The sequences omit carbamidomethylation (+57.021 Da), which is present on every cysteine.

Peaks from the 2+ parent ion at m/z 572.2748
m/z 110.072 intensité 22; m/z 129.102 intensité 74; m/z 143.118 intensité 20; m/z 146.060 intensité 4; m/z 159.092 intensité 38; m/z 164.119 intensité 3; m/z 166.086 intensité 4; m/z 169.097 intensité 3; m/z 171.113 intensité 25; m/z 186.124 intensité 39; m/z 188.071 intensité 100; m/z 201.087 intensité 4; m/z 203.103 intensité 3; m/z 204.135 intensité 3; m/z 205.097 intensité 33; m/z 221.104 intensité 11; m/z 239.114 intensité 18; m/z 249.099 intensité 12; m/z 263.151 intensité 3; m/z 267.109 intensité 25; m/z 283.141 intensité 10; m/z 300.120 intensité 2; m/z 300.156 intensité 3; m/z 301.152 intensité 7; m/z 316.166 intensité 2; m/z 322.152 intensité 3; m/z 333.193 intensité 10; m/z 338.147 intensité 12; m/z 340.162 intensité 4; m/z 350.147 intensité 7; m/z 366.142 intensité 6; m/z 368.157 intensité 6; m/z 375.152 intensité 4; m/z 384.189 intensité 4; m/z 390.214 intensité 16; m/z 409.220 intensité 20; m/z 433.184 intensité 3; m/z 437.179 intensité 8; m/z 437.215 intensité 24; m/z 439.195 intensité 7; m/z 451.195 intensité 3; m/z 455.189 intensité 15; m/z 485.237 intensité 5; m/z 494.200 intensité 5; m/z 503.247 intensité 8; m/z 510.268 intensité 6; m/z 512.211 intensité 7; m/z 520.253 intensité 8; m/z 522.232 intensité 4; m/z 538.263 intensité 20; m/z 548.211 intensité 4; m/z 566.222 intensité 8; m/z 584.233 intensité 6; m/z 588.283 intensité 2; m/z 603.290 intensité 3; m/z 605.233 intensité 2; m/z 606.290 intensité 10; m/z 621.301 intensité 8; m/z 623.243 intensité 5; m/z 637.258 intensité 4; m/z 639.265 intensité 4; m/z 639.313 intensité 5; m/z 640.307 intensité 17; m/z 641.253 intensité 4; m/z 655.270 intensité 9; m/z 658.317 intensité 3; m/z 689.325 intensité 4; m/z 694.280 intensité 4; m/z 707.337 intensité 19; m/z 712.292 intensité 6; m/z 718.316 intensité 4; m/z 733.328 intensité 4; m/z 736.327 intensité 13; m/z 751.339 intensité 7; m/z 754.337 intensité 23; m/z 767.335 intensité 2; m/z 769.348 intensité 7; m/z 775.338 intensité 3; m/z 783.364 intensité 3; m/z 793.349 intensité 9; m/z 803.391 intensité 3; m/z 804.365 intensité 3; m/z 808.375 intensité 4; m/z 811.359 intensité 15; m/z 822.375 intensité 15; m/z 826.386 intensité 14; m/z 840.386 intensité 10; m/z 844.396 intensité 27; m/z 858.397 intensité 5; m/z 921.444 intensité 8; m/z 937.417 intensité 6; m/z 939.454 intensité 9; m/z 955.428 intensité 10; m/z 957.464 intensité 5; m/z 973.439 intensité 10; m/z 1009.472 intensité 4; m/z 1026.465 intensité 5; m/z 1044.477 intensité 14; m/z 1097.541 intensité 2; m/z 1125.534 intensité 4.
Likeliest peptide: VAEHTTDGKW
Certainty: secure
PTMs: none
Molecular formula: C50H74N14O17
Theoretical neutral mass: 1142.5356 Da
Precursor error: -0.5 ppm
Matched intensity: 60%
Bond coverage: 9 of 9
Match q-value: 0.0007
Organism: Caenorhabditis elegans
Fragment ions: immonium H (110.072), a_2+ (143.118), immonium W (159.092), b_2+ (171.113), internal GK (186.124), internal AE (201.087), internal TT (203.103), y_1+ (205.097), internal HT-H2O (221.104), internal HT (239.114), internal EH-H2O (249.099), internal EH (267.109), b_3+ (300.156), internal DGK (301.152), y_2-NH3+ (316.166), internal HTT-H2O (322.152), y_2+ (333.193), internal AEH (338.147), internal HTT (340.162), internal EHT-H2O (350.147), internal EHT (368.157), internal TTDG (375.152), y_3+ (390.214), a_4+ (409.220), b_4+ (437.215), internal AEHT (439.195), internal HTTD (455.189), a_5+ (510.268), b_5-H2O+ (520.253), b_5+ (538.263), y_5-H2O+ (588.283), y_5+ (606.290), b_6-H2O+ (621.301), b_6+ (639.313), y_6-H2O+ (689.325), y_6+ (707.337), b_7-H2O+ (736.327), b_7+ (754.337), a_8+ (783.364), b_8-H2O+ (793.349), b_8+ (811.359), y_7-H2O+ (826.386), y_7+ (844.396), b_9-H2O+ (921.444), b_9+ (939.454), y_8-H2O+ (955.428), y_8+ (973.439), y_9-H2O+ (1026.465), y_9+ (1044.477)

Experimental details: Organism of origin: Caenorhabditis elegans. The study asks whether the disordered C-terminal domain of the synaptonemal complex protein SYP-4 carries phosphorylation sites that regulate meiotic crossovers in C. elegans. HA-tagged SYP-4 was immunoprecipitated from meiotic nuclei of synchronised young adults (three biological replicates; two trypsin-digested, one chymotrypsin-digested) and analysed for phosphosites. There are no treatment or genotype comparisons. Sample details: strain: syp-4::ha(ie29); gfp::cosa-1(meIs8); genotype: HA-tagged SYP-4, GFP-tagged COSA-1; material: meiotic nuclei from germline; time: young adult (48 hours after L1); medium: peptone-enriched nematode growth medium with E. coli OP50; treatment: bait: anti-HA antibody (SYP-4::HA); extract: anti-HA immunoprecipitation, in-gel digestion. enzyme=chymotrypsin.